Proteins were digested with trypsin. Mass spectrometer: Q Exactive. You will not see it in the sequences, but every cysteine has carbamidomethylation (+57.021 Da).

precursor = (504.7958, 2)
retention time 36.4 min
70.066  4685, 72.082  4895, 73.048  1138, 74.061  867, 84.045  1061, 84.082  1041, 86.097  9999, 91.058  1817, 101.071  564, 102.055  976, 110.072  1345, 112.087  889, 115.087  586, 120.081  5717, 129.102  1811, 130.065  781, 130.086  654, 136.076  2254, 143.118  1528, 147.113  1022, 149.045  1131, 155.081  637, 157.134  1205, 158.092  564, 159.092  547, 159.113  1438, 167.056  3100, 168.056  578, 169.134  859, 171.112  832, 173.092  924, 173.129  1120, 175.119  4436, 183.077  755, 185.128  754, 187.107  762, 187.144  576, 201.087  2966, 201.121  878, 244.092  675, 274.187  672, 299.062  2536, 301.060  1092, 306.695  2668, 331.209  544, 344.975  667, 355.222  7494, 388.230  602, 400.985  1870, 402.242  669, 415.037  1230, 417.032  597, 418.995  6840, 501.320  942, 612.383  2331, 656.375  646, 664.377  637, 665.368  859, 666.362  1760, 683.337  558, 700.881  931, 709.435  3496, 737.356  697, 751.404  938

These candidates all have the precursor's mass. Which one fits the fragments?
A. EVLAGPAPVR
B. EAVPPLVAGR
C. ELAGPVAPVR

(B)
b and y ions with a match: 2 for A, 7 for B and 2 for C.

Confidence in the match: high
Fragment annotation:
m/z 70.066: immonium P
m/z 72.082: immonium V
m/z 84.045: immonium E-H2O
m/z 86.097: immonium L/I
m/z 102.055: a1
m/z 112.087: immonium R-NH3
m/z 143.118: internal-AV-CO
m/z 158.092: y1-NH3
m/z 171.112: internal-AV
m/z 173.092: a2
m/z 175.119: y1
m/z 183.077: b2-H2O
m/z 201.087: b2
m/z 306.695: y6 2+
m/z 355.222: y7 2+
m/z 402.242: y4
m/z 612.383: y6
m/z 709.435: y7